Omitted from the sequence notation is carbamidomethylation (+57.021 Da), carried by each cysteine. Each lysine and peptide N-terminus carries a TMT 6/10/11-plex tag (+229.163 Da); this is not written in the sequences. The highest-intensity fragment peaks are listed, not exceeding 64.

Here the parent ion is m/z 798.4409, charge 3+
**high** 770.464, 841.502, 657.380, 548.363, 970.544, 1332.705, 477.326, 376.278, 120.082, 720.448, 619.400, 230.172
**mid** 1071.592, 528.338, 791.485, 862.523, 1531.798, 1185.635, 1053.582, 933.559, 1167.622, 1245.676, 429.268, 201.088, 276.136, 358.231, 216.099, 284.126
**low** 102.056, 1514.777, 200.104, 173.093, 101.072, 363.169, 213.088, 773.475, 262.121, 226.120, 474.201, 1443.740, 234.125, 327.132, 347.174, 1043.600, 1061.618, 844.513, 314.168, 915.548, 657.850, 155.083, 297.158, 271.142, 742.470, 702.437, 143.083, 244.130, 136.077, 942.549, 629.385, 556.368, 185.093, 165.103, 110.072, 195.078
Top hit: QAVEIAETNFQAAATAATK - 99%
Modified residues: only the fixed ones; Molecular formula: C99[13C]8H175N25[15N]2O34; Matched intensity: 93%; Source protein: Phasin (phaP1, Q0KBV4); Residues: 154-172; Organism: Cupriavidus necator
Peak assignments:
y1 376.28
y2 477.33
y3 548.36
y4 619.40
y5 720.45
y6 791.49
y7 862.52
y8 933.56
y9 1061.62
b1 358.23
b2 429.27
b3 528.34
b4 657.38
b5 770.46
b6 841.50
b7 970.54
b8 1071.59
b9 1185.64
b10 1332.71
b12 1531.80
y5-H2O 702.44
y6-H2O 773.48
y7-H2O 844.51
y8-H2O 915.55
y9-H2O 1043.60
b8-H2O 1053.58
b9-H2O 1167.62
b11-NH3 1443.74
b12-NH3 1514.78
a4 629.39
a5 742.47
a7 942.55
internal AA 143.08
internal AT-H2O 155.08
internal AT 173.09
internal QA 200.10
internal AE 201.09
internal TN 216.10
internal AAT-H2O 226.12
internal NF-CO 234.13
internal AAT 244.13
internal NF 262.12
internal QAA 271.14
internal FQ 276.14
internal FQA 347.17
internal TNF 363.17
imm. Q 101.07
imm. E 102.06
imm. F 120.08
whole tag 230.17

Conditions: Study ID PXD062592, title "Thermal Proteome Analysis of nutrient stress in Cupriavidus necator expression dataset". The sample derives from Cupriavidus necator H16. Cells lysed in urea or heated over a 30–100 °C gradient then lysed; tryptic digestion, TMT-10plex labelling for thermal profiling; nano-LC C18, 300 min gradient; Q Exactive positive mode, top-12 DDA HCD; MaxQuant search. Experimental condition: strain: H16; material: cells. Protein cleavage by trypsin. Run on Q Exactive. Fragment peaks have been charge-reduced to 1+ wherever their charge could be determined.